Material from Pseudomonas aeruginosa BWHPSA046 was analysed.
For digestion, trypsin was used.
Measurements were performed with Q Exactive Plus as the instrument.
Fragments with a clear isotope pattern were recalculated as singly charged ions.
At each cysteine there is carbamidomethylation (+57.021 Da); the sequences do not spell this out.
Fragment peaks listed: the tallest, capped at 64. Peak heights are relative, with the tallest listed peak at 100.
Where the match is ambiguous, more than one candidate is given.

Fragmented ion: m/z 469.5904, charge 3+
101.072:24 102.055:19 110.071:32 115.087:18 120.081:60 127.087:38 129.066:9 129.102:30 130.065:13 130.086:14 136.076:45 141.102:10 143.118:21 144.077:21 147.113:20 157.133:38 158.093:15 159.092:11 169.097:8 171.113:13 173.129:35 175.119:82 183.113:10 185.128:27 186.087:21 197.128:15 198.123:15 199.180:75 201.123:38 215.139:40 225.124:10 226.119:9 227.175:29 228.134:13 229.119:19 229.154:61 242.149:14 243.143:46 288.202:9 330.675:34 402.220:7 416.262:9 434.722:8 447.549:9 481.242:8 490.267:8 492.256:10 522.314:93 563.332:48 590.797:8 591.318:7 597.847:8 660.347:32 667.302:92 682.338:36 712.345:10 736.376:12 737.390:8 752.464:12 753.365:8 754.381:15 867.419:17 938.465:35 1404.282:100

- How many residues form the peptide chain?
  12 amino acid residues.

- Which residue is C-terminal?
  The residue is arginine (R).

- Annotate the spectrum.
  immonium E 102.055
immonium H 110.071
y1-NH3 158.093
y1 175.119
a2 199.180
b2 227.175
y4 522.314
y10++ 590.797
y5 682.338
y7 867.419
y8 938.465

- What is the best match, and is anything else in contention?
  LLEIANACPIHR
Match confidence: confident

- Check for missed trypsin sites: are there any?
  No site was missed.

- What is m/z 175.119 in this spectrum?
  The peak at m/z 175.119 is y1: the last residue (R), charge 1+.